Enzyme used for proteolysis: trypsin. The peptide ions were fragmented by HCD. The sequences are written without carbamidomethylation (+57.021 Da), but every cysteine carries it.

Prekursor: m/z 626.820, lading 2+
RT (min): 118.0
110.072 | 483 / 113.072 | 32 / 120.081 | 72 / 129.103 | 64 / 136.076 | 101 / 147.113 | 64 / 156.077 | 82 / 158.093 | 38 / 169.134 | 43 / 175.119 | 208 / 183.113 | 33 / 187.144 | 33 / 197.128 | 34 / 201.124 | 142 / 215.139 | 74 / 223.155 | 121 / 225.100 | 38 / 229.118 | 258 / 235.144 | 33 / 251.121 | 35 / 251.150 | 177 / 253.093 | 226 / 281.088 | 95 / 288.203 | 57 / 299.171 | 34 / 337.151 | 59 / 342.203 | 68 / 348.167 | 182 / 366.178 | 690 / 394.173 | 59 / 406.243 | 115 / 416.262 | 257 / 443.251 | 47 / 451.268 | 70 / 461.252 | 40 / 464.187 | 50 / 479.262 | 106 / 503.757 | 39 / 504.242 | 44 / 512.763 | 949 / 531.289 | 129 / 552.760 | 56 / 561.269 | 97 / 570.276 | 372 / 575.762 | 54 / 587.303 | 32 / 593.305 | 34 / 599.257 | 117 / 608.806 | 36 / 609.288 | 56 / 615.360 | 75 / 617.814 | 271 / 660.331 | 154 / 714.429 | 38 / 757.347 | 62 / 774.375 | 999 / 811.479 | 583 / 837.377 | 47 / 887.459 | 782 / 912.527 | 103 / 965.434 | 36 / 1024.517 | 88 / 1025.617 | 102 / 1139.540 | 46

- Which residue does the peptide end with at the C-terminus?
  R, arginine.

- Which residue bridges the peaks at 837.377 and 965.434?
  Observed difference: 128.057. Matching residue: glutamine (Q). Residue mass: 128.059.

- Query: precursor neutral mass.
  Computed: 1251.625 Da. Method: (m/z − 1.00728) × 2.

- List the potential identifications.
  1. IDHLNEDQLR (confidence 99%)

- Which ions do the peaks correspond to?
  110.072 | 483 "H immonium" / 113.072 | 32 "?" / 120.081 | 72 "?" / 129.103 | 64 "?" / 136.076 | 101 "?" / 147.113 | 64 "?" / 156.077 | 82 "?" / 158.093 | 38 "y1-NH3" / 169.134 | 43 "?" / 175.119 | 208 "y1" / 183.113 | 33 "?" / 187.144 | 33 "?" / 197.128 | 34 "?" / 201.124 | 142 "a2" / 215.139 | 74 "?" / 223.155 | 121 "int HL-CO" / 225.100 | 38 "int DH-CO" / 229.118 | 258 "b2" / 235.144 | 33 "?" / 251.121 | 35 "?" / 251.150 | 177 "int HL" / 253.093 | 226 "int DH" / 281.088 | 95 "?" / 288.203 | 57 "y2" / 299.171 | 34 "?" / 337.151 | 59 "?" / 342.203 | 68 "?" / 348.167 | 182 "b3-H2O" / 366.178 | 690 "b3" / 394.173 | 59 "?" / 406.243 | 115 "?" / 416.262 | 257 "y3" / 443.251 | 47 "?" / 451.268 | 70 "a4" / 461.252 | 40 "b4-H2O" / 464.187 | 50 "?" / 479.262 | 106 "b4" / 503.757 | 39 "y8-H2O++" / 504.242 | 44 "?" / 512.763 | 949 "y8++" / 531.289 | 129 "y4" / 552.760 | 56 "?" / 561.269 | 97 "y9-H2O++" / 570.276 | 372 "y9++" / 575.762 | 54 "?" / 587.303 | 32 "?" / 593.305 | 34 "b5" / 599.257 | 117 "?" / 608.806 | 36 "?" / 609.288 | 56 "?" / 615.360 | 75 "?" / 617.814 | 271 "precursor-H2O++" / 660.331 | 154 "y5" / 714.429 | 38 "?" / 757.347 | 62 "y6-NH3" / 774.375 | 999 "y6" / 811.479 | 583 "?" / 837.377 | 47 "b7" / 887.459 | 782 "y7" / 912.527 | 103 "?" / 965.434 | 36 "b8" / 1024.517 | 88 "y8" / 1025.617 | 102 "?" / 1139.540 | 46 "y9"

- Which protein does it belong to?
  Troponin T, cardiac muscle (TNNT2, P45379), residues 231 to 240.